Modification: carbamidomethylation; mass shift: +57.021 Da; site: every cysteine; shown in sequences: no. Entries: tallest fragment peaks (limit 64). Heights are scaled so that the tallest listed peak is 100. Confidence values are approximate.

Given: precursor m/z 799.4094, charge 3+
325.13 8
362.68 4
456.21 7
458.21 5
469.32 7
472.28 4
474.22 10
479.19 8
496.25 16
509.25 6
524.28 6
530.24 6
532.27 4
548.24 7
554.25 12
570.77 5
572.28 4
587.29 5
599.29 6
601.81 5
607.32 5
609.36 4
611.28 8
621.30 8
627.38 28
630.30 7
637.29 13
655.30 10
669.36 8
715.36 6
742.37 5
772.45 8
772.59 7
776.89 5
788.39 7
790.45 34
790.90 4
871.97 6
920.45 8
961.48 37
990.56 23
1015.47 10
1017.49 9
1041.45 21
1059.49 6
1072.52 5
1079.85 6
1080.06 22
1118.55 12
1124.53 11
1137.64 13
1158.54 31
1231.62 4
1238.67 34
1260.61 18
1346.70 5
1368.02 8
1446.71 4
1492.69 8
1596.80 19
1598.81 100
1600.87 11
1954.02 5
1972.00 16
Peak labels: y4 469.32; y6 627.38; y7 790.45; y9 990.56; y10 1137.64; y11 1238.67; y18 1972.00; b5 554.25; b6 655.30; b8++ 458.21; b10 1059.49; b10++ 530.24; b11 1158.54; b12++ 630.30; y6-H2O 609.36; y18-H2O 1954.02; b6-H2O 637.29; b10-H2O 1041.45; b11-H2O++ 570.77; b12-H2O++ 621.30
Best hit: THSVETPYGSVTFTVYGTPKPK (prob. 0.99)
Calculated mass: 2395.2060 Da | Bonds covered: 11 of 21 | Observed mass: 2395.206 Da | Order taken from the database: T1-V4, P7-Y8, G9-S10, T14-V15, G17-T18, P19-K22

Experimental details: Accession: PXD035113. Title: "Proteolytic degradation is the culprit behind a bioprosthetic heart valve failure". Taxonomy: Homo sapiens. Digestion: trypsin. Instrument = maXis.